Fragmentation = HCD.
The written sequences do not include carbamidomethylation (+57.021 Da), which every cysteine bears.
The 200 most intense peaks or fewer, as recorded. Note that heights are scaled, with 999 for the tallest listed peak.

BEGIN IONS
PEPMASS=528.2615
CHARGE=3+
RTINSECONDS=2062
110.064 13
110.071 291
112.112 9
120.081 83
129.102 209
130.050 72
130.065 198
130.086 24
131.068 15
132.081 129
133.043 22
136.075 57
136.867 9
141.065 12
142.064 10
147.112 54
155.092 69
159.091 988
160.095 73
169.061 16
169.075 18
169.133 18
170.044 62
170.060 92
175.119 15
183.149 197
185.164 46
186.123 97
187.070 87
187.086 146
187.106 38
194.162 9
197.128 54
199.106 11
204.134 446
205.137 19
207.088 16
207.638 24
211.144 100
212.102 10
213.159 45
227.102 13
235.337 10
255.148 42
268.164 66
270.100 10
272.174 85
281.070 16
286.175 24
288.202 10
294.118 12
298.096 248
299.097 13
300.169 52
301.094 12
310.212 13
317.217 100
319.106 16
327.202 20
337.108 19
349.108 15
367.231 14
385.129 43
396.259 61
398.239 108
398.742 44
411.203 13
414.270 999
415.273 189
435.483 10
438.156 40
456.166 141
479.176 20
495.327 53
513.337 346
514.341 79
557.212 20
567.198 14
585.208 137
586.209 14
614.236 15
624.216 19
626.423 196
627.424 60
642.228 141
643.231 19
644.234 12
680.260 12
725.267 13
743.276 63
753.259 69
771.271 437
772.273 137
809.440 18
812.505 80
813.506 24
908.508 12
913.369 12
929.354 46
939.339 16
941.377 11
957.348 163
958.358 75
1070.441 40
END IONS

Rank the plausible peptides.
HCSAEGEWLVPIGK
Reliability: almost certain, 99%
Not ruled out: n/a

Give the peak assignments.
| m/z | ion |
|---|---|
| 147.11 | y1+ |
| 204.13 | y2+ |
| 317.22 | y3+ |
| 414.27 | y4+ |
| 207.64 | y4++ |
| 513.34 | y5+ |
| 626.42 | y6+ |
| 812.51 | y7+ |
| 298.10 | b2+ |
| 385.13 | b3+ |
| 456.17 | b4+ |
| 585.21 | b5+ |
| 642.23 | b6+ |
| 771.27 | b7+ |
| 957.35 | b8+ |
| 479.18 | b8++ |
| 1070.44 | b9+ |
| 129.10 | y1-H2O+ |
| 130.09 | y1-NH3+ |
| 186.12 | y2-H2O+ |
| 187.11 | y2-NH3+ |
| 396.26 | y4-H2O+ |
| 398.24 | y7-NH3++ |
| 438.16 | b4-H2O+ |
| 567.20 | b5-H2O+ |
| 624.22 | b6-H2O+ |
| 753.26 | b7-H2O+ |
| 939.34 | b8-H2O+ |
| 270.10 | a2+ |
| 557.21 | a5+ |
| 614.24 | a6+ |
| 743.28 | a7+ |
| 929.35 | a8+ |
| 169.06 | internal-EG-H2O |
| 169.13 | internal-VP-CO |
| 183.15 | internal-PI-CO |
| 185.16 | internal-LV-CO |
| 187.07 | internal-EG |
| 197.13 | internal-VP |
| 211.14 | internal-PI |
| 213.16 | internal-LV |
| 268.16 | internal-PIG |
| 272.17 | internal-WL-CO |
| 300.17 | internal-WL |
| 301.09 | internal-CSA-H2O |
| 310.21 | internal-LVP |
| 319.11 | internal-CSA |
| 367.23 | internal-VPIG |
| 110.07 | imm. H |
| 133.04 | imm. C(cam) |
| 159.09 | imm. W |
| 160.10 | imm. W isotope |
| 205.14 | y2+ isotope |
| 299.10 | b2+ isotope |
| 398.74 | y7-NH3++ isotope |
| 415.27 | y4+ isotope |
| 514.34 | y5+ isotope |
| 586.21 | b5+ isotope |
| 627.42 | y6+ isotope |
| 643.23 | b6+ isotope |
| 644.23 | b6+ 2nd isotope |
| 772.27 | b7+ isotope |
| 813.51 | y7+ isotope |
| 958.36 | b8+ isotope |

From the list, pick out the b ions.
b2, b3, b4, b5, b6, b7, b8 and b9.

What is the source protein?
Ephrin type-A receptor 7 (EPHA7, Q15375), residues 249 to 262 (other genes whose proteins hold it: 1).